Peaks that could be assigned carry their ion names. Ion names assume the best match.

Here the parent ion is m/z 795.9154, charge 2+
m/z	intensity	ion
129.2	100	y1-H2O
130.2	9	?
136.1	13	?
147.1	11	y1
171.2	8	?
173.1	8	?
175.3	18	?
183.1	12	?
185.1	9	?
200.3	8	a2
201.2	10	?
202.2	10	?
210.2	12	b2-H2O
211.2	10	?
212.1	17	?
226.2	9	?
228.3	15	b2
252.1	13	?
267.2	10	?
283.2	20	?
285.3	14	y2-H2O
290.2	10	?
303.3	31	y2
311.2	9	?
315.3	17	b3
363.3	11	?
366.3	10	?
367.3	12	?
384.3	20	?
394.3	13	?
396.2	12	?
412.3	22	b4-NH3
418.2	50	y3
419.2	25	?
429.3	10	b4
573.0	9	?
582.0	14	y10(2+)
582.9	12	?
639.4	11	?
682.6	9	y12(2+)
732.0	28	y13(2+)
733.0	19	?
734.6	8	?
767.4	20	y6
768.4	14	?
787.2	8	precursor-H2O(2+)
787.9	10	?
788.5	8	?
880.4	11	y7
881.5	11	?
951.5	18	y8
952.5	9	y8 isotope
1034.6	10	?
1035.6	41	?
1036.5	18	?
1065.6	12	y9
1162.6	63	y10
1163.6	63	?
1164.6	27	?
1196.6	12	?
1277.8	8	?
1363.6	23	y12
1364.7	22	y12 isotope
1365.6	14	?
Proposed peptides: {"KVSNPNALFSDDRK": 0.99}
PTMs: none
Theoretical neutral mass: 1589.8162 Da
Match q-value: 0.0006
Precursor neutral mass: 1589.816 Da

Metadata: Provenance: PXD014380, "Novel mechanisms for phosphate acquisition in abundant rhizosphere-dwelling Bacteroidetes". The sample analysed here came from Flavobacterium sp. 316. The sample: strain: DSM2064 (UW101); treatment: phosphate deplete; dose: 50 µM KH2PO4; medium: Minimal A medium with glucose. For digestion, trypsin was used. What were the spectra measured on? Orbitrap Fusion ETD. Fragment masses are of low resolution, good to about 0.5 m/z.